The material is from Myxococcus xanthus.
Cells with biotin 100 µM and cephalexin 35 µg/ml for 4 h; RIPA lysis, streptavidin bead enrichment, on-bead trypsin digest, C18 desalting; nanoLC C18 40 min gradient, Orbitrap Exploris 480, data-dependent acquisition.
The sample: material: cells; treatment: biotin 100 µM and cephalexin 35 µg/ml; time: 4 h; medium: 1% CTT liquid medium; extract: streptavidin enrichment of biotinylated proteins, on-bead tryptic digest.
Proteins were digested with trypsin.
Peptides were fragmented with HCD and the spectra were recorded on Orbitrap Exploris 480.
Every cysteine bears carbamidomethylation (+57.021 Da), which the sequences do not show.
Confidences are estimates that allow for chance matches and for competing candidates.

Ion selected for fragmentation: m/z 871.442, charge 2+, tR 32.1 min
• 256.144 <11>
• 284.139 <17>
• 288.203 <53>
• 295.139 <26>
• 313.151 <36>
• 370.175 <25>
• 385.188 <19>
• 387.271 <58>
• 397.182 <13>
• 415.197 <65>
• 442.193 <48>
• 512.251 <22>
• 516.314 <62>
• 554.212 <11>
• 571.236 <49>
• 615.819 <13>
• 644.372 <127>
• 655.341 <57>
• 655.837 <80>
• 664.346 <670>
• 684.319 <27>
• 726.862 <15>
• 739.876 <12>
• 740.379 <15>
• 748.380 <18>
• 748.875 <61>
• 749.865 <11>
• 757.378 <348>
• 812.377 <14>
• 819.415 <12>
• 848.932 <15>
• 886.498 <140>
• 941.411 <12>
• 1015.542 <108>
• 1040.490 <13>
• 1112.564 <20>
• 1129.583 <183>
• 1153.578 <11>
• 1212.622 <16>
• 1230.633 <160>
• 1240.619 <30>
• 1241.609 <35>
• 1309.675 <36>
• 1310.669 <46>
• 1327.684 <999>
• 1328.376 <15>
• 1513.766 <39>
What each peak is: 288.20 = y2 +IR, 387.27 = y3 +V, 516.31 = y4 +E, 644.37 = y5 +Q, 886.50 = y7 +EI, 1015.54 = y8 +E, 1129.58 = y9 +N, 1230.63 = y10 +T, 615.82 = y10^2, 1327.68 = y11 +P, 664.35 = y11^2, 1513.77 = y12 +W, 757.38 = y12^2, 415.20 = b3 +DIW, 512.25 = b4 +P, 1112.56 = y9-NH3, 1212.62 = y10-H2O, 1309.68 = y11-H2O, 1310.67 = y11-NH3, 655.34 = y11-H2O^2, 655.84 = y11-NH3^2, 748.38 = y12-H2O^2, 748.88 = y12-NH3^2, 256.14 = int WP-CO, 284.14 = int WP, 295.14 = int PTN-H2O, 313.15 = int PTN, 385.19 = int WPT, 442.19 = int PTNE, 571.24 = int PTNEE, 684.32 = int PTNEEI
Ranked matches:
  DIWPTNEEIQEVIR (near certain, 99%)
Cleavages seen: 10 of 13
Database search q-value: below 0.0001
Measured neutral mass: 1740.869 Da
Stretches of unproven order: D1-I2, E8-I9, I13-R14